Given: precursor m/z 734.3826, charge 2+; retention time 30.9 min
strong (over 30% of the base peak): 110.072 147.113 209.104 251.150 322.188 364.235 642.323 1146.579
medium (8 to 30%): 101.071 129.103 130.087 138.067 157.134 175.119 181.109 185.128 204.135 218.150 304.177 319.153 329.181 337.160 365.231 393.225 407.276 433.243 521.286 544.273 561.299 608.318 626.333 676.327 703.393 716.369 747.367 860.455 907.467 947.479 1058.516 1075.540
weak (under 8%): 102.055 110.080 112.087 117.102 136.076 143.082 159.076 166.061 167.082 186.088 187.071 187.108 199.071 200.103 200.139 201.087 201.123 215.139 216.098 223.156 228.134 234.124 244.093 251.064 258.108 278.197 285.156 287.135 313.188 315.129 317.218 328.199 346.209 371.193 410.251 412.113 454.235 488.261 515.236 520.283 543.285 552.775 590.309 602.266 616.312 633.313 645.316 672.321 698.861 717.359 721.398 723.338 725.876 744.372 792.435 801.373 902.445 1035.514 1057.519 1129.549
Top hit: ALHAQSIADQSQAK
Est. probability: 99%
Other possibilities: n/a
Mods: none | Share of listed intensity explained: 75% | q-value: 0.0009 | From protein: Lamin-1 (lmn-1, Q21443) | Protein positions: 148-161 | Protein's organism: Caenorhabditis elegans | Cleavage: one end was not made by the enzyme | Residues whose order the peaks leave open: none
Fragment matches:
* 322.19 = b3
* 110.07 = imm(H)
* 642.32 = y12^2
* 1146.58 = y11
* 251.15 = internal-LH
* 209.10 = internal-HA
* 147.11 = y1
* 393.23 = b4
* 304.18 = b3-H2O
* 129.10 = y1-H2O
* 947.48 = y9
* 561.30 = y5
* 218.15 = y2
* 747.37 = y7
* 1075.54 = y10
* 433.24 = y4
* 1058.52 = y10-NH3
* 101.07 = imm(Q)
* 521.29 = b5
* 608.32 = b6
* 130.09 = y1-NH3
* 185.13 = b2
* 157.13 = a2
* 181.11 = internal-HA-CO
* 676.33 = y6
* 544.27 = y5-NH3
* 860.46 = y8
* 337.16 = internal-HAQ
* 365.23 = a4
* 907.47 = b9
* 703.39 = b7-H2O
* 329.18 = y3-NH3
* 346.21 = y3
* 200.10 = internal-AQ
* 216.10 = internal-QS
* 244.09 = internal-DQ
* 633.31 = y12-H2O^2
* 223.16 = internal-LH-CO
* 1057.52 = y10-H2O
* 792.44 = b8
* 201.12 = y2-NH3
* 721.40 = b7
* 590.31 = b6-H2O
* 187.07 = internal-AD
* 315.13 = internal-ADQ
* 698.86 = y13^2
* 287.14 = internal-AQS
* 200.14 = y2-H2O
* 1035.51 = b10
* 725.88 = parent-NH3^2
* 543.29 = y5-H2O
* 328.20 = y3-H2O
* 454.24 = b9^2
* 552.78 = b11-H2O^2
* 159.08 = internal-AD-CO
* 1129.55 = y11-NH3

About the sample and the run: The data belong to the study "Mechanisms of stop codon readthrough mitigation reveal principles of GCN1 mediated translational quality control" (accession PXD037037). The study covers Caenorhabditis elegans and Homo sapiens. Cleavage enzyme: trypsin. MS instrument: Q Exactive HF | fragmentation: HCD.